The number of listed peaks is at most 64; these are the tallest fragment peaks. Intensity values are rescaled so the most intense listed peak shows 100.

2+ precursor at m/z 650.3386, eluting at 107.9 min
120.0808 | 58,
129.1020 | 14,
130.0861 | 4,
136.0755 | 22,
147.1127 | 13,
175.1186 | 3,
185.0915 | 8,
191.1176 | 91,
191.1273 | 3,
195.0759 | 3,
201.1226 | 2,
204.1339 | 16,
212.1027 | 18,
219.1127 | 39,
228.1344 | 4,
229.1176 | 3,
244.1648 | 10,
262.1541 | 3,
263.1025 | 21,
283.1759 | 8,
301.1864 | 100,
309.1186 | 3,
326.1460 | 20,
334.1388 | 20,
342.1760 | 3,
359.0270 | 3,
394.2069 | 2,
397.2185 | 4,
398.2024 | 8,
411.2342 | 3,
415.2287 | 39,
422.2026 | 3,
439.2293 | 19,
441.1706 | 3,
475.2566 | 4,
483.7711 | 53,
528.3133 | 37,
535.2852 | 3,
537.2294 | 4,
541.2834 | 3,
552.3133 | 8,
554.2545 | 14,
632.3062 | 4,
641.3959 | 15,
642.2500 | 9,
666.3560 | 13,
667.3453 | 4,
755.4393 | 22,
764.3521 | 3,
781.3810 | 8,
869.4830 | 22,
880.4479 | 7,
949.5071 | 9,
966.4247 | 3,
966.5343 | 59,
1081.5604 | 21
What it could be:
1. AFDPNNILNPGK (near certain, 99%)
PTMs: none; Monoisotopic mass: 1298.6619 Da; Error: +0.6 ppm; Explained intensity: 87%; Bonds covered: 10 of 11; Residues the ladder does not order: A1-F2
Fragment ions:
  120.0808 F immonium
  129.1020 y1-H2O
  130.0861 y1-NH3
  147.1127 y1
  191.1176 a2
  204.1339 y2
  212.1027 internal-PN
  219.1127 b2
  228.1344 internal-NI
  263.1025 internal-FD
  283.1759 y3-H2O
  301.1864 y3
  326.1460 internal-PNN
  334.1388 b3
  342.1760 internal-NNI
  397.2185 y4-H2O
  398.2024 y4-NH3
  415.2287 y4
  439.2293 internal-PNNI
  441.1706 internal-DPNN
  475.2566 y9-NH3++
  483.7711 y9++
  528.3133 y5
  541.2834 y10++
  552.3133 internal-PNNIL
  641.3959 y6
  642.2500 b6-NH3
  666.3560 internal-PNNILN
  755.4393 y7
  869.4830 y8
  949.5071 y9-NH3
  966.5343 y9
  1081.5604 y10

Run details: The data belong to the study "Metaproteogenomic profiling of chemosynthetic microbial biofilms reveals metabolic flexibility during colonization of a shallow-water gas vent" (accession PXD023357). Metaproteogenomic study of filamentous chemosynthetic microbial biofilms at a shallow-water CO2/H2S gas vent, comparing a young biofilm (grown 4 days on glass slides) with an established filament community on rocks. One sample of each stage was analysed by label-free metaproteomics, with metagenomes used for protein identification. Sample conditions: organism: microbial mat metagenome (Epsilon- and Gammaproteobacteria); material: filamentous microbial biofilm; setting: shallow-water marine gas vent, about 3 m depth; extract: total protein, Laemmli buffer and urea, in-gel trypsin digest; method: label-free nanoLC-MS/MS, C18, Q Exactive HF, data-dependent acquisition. Digestion: trypsin.